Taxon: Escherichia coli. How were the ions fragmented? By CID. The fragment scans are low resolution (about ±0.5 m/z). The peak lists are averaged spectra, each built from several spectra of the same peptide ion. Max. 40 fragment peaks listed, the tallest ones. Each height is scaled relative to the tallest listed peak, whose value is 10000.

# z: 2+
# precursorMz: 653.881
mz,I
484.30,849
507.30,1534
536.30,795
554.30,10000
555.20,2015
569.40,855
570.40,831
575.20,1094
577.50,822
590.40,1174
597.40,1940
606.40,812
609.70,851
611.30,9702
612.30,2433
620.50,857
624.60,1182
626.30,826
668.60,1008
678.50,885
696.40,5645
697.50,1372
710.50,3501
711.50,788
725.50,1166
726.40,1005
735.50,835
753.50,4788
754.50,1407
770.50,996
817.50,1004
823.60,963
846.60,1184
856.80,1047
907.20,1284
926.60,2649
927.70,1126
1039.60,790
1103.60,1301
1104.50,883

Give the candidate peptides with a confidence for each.
#1 GPILCLVGPPGVGK | 0.99

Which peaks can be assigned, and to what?
b_5 (484.30), y_6-H2O (536.30), y_6 (554.30), y_6 isotope (555.20), a_6 (569.40), b_6 (597.40), y_7 (611.30), y_7 isotope (612.30), b_7-H2O (678.50), b_7 (696.40), b_7 isotope (697.50), y_8 (710.50), y_8 isotope (711.50), a_8 (725.50), b_8-H2O (735.50), b_8 (753.50), b_8 isotope (754.50), y_9 (823.60), y_10 (926.60), y_10 isotope (927.70), y_11 (1039.60), b_12 (1103.60), b_12 isotope (1104.50)

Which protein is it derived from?
Lon protease (lon, P0A9M0), residues 349 to 362.

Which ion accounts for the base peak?
m/z 554.30 is y_6: the last 6 residues (PPGVGK), charge 1+.

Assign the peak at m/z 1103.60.
The ion b_12 gives the peak at m/z 1103.60; it corresponds to the first 12 residues (GPILCLVGPPGV), charge 1+.